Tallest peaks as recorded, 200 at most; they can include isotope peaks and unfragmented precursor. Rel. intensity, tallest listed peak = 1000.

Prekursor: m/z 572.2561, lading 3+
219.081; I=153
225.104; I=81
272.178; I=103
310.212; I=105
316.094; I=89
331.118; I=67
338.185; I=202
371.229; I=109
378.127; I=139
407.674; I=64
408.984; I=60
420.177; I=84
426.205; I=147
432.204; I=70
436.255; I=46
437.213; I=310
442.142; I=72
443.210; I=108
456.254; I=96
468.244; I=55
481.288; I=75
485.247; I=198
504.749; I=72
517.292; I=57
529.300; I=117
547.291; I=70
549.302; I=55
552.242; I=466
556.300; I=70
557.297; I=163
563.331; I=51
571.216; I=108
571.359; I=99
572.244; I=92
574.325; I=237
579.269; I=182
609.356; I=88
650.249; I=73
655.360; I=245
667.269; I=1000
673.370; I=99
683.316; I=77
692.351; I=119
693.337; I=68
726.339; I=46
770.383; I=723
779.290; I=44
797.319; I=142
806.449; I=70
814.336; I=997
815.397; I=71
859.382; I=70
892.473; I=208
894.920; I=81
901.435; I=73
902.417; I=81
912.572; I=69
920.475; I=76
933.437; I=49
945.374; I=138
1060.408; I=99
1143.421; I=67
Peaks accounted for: 667.27 = y5; 814.34 = y6; 770.38 = b7; 552.24 = y4; 437.21 = y3; 655.36 = b6; 338.19 = b3; 485.25 = b4; 797.32 = y6-NH3; 378.13 = int(FDD); 945.37 = y7; 1060.41 = y8; 901.44 = b8; 650.25 = y5-NH3; 556.30 = b5; 407.67 = y6++
Leading candidate: SHIFAVN[Deamidated]MFDDFDR (confident, 99%)
Modified residues: deamidation on N7
Molecular formula: C77H107N19O24S
Calculated mass: 1713.7457 Da
Share of listed intensity explained: 54%
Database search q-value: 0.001

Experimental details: Organism(s): Arabidopsis thaliana. The protease used was trypsin. The experiment used maXis as its mass spectrometer.